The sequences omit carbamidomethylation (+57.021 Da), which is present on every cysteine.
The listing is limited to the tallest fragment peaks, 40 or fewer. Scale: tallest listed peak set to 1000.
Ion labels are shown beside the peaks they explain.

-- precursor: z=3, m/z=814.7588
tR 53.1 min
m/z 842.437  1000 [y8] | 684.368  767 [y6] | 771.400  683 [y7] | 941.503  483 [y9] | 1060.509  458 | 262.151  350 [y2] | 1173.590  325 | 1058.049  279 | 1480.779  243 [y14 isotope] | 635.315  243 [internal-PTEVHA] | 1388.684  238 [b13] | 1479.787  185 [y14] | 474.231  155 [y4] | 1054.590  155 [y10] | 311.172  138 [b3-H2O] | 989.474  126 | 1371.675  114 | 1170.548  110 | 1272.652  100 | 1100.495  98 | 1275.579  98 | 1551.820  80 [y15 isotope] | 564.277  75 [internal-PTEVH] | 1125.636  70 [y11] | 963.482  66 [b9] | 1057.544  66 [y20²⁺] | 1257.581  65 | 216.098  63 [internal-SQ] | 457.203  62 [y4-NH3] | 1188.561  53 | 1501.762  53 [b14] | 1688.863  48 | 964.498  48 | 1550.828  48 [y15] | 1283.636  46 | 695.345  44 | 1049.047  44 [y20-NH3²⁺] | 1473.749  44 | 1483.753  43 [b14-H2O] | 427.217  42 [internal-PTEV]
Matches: {"ISQPTEVHAPQEALVASPLPDSR": "confident"}
Calculated monoisotopic mass: 2441.2551 Da
Protein: Leucine Rich Repeat domain-containing protein (SMACR_00136, A0A8S8ZG68)
Residues: 723-745
Organism: Sordaria macrospora

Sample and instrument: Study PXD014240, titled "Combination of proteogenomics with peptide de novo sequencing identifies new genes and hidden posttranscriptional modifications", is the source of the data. organism=Sordaria macrospora. Sample conditions: strain: R19027 (wild type); genotype: wild type; genome: PRJNA391581; material: mycelium; time: 7 days; medium: BMM liquid medium; method: trypsin digestion, pH 8. For digestion, trypsin was used.